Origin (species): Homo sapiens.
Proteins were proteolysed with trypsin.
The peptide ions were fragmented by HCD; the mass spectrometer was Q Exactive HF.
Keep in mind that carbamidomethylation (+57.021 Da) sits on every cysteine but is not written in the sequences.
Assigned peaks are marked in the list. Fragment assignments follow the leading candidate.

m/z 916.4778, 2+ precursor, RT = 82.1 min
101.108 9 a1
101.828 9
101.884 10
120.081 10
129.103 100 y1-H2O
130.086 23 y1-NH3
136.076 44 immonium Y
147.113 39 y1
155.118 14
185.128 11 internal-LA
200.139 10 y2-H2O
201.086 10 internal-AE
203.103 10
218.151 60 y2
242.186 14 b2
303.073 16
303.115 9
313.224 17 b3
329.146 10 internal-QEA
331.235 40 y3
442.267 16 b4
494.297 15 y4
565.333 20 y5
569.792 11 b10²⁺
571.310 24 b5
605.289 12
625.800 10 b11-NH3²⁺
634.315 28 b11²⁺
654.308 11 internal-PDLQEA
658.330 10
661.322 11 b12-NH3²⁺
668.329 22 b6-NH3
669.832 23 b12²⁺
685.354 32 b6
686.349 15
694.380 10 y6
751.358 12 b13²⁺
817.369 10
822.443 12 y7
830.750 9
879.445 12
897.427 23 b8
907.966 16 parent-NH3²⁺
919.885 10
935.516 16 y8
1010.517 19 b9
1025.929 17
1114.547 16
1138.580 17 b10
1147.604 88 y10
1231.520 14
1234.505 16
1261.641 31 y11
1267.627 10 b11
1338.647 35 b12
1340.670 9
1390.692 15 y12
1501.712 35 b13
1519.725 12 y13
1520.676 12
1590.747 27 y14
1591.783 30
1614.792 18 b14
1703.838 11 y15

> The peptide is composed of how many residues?
16 residues long.

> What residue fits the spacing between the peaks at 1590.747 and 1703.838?
Gap: 113.091 | Match: leucine or isoleucine (L/I) | Residue mass: 113.084

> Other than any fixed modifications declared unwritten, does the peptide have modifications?
Modifications to report: none.

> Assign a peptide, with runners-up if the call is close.
KLAEENPDLQEAYIAK
How sure: 0.99

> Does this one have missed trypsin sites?
Uncut after K1; total 1.